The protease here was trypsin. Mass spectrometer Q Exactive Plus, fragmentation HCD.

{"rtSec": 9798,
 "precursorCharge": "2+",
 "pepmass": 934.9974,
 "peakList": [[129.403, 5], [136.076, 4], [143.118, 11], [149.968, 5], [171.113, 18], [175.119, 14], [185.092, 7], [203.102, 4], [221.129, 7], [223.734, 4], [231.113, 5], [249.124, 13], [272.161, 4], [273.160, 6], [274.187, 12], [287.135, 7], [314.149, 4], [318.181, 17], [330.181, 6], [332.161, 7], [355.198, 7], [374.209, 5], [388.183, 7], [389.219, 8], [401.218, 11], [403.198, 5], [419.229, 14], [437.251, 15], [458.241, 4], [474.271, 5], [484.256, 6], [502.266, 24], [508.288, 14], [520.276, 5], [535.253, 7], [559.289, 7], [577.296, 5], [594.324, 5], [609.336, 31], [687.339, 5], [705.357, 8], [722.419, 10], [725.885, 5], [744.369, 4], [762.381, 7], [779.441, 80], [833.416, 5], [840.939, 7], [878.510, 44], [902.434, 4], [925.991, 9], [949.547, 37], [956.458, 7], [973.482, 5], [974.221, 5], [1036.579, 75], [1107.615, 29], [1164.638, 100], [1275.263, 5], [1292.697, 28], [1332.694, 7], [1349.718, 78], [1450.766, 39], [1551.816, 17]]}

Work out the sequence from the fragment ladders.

Precursor m/z 934.9974 at 2+ works out to 1867.980 Da neutral mass.

y series, reading in from the C-terminus, initial value water plus a proton (19.018):
y1 175.119: +156.101 = R
y2 274.187: +99.068 = V
y3 437.251: +163.064 = Y
y4 508.288: +71.037 = A
y5 609.336: +101.048 = T
y6 722.419: +113.083 = L/I
y7 779.441: +57.022 = G
y8 878.510: +99.069 = V
y9 949.547: +71.037 = A
y10 1036.579: +87.032 = S
y11 1107.615: +71.036 = A
y12 1164.638: +57.023 = G
y13 1292.697: +128.059 = Q
y14 1349.718: +57.021 = G
y15 1450.766: +101.048 = T
y16 1551.816: +101.050 = T
Delta mass, final y ion to intact peptide (MH+): 317.17 = unidentified residues

b ions, from the N-terminus, starting at a proton (1.007):
b2 171.113: +170.106 = maybe A + V, or G + L/I; order not shown
b3 318.181: +147.068 = F
b4 419.229: +101.048 = T
b5 520.276: +101.047 = T
b6 577.296: +57.020 = G
b7 705.357: +128.061 = Q
b8 762.381: +57.024 = G
b9 833.416: +71.035 = A

Sequence with mass gaps: (170.106 Da)FTTGQGASAVGLTAYVR. Each L may be isoleucine.

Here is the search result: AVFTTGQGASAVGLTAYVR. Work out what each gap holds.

- AV: calculated 170.106, observed 170.106
Calculated mass 1867.979 Da; observed 1867.980 Da.

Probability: 99%
Peak labels:
136.08,imm. Y
143.12,a2
171.11,b2
175.12,y1
185.09,internal TT-H2O
203.10,internal TT
221.13,internal FT-CO
231.11,internal FT-H2O
249.12,internal FT
272.16,internal GLT
274.19,y2
287.14,internal TGQ
318.18,b3
388.18,internal TTGQ
401.22,b4-H2O
419.23,b4
437.25,y3
502.27,b5-H2O
508.29,y4
520.28,b5
559.29,b6-H2O
577.30,b6
609.34,y5
705.36,b7
722.42,y6
725.89,y15(2+)
744.37,b8-H2O
762.38,b8
779.44,y7
833.42,b9
840.94,y17-H2O(2+)
878.51,y8
902.43,b10-H2O
925.99,precursor-H2O(2+)
949.55,y9
973.48,b11-H2O
1036.58,y10
1107.62,y11
1164.64,y12
1292.70,y13
1332.69,y14-NH3
1349.72,y14
1450.77,y15
1551.82,y16